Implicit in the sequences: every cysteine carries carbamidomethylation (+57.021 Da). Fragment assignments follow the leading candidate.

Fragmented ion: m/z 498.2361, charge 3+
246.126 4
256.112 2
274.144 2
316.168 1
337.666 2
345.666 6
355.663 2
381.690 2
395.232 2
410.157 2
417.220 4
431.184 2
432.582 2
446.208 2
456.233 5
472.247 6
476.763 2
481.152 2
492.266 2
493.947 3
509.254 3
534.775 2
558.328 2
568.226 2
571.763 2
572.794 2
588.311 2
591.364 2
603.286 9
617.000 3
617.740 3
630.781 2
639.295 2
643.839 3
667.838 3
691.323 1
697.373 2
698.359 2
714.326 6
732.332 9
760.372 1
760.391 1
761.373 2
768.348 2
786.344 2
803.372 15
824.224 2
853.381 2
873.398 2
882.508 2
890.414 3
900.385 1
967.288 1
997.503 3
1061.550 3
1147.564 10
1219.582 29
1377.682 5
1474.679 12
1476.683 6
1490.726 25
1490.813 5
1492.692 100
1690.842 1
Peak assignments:
246.126,a2+
256.112,b2-H2O+
316.168,int(LAM)
345.666,b5++
472.247,y4+
509.254,y8++
603.286,y5+
714.326,y6-H2O+
732.332,y6+
761.373,b6+
786.344,y7-NH3+
803.372,y7+
873.398,b7-NH3+
890.414,b7+
1219.582,y10+
1492.692,p+
Top hit: CLAMK[hydroxyisobutyryl]AEMTHSK
How sure: strong, 90%
Elemental formula: C61H105N17O20S3
Calculated monoisotopic mass: 1491.6884 Da
Mass error: -1.3 ppm
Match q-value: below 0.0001
Organism: Mus musculus
Neutral mass: 1491.686 Da
Stretches of unproven order: C1-L2, A3-M4, T9-K12

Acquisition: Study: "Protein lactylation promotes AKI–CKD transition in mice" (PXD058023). The biological source of the sample is Mus musculus. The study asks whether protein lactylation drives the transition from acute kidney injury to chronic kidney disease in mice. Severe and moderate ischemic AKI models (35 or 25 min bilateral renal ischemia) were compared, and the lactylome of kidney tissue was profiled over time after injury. The proteins were cleaved with trypsin. Mass spectrometer: timsTOF Pro. Peaks come from MaxQuant's processed lists, in which most multiply charged fragments are given as 1+.